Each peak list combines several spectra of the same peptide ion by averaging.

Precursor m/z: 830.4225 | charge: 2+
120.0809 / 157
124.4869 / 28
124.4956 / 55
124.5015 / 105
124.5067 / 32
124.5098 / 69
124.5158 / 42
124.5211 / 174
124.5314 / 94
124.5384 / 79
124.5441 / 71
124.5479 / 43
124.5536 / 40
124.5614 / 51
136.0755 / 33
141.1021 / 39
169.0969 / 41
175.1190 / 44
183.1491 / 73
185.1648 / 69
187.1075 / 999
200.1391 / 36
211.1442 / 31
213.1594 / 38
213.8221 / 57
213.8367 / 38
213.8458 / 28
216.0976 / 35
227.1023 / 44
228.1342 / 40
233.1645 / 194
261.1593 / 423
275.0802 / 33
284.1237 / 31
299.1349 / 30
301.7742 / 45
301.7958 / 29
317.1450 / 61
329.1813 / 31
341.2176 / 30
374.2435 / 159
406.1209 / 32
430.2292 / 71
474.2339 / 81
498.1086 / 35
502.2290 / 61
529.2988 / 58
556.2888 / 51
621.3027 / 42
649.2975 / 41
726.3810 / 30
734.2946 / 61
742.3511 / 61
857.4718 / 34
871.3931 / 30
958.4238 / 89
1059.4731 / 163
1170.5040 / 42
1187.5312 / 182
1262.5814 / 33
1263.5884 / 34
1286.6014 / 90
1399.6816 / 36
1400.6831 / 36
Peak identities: imm. F at 120.0809, imm. Y at 136.0755, y1+ at 175.1190, a2+ at 233.1645, b2+ at 261.1593, internal QTS-H2O at 299.1349, internal QTS at 317.1450, internal VQT at 329.1813, internal LVQ at 341.2176, b3+ at 374.2435, y4+ at 556.2888, y6+ at 742.3511, y7+ at 871.3931, y8+ at 958.4238, y9+ at 1059.4731, y10-NH3+ at 1170.5040, y10+ at 1187.5312, y11+ at 1286.6014, y12+ at 1399.6816, y12+ isotope at 1400.6831
Assignment: LFLVQTSQ[Deamidated]GEYFAR
Confidence in the match: very high, 99%
Formula: C77H114N18O23; Theoretical neutral mass: 1658.8304 Da; Residues whose order the peaks leave open: L1-F2, G9-E10, Y11-A13

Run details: The specimen is from Escherichia coli. Fragmentation by HCD.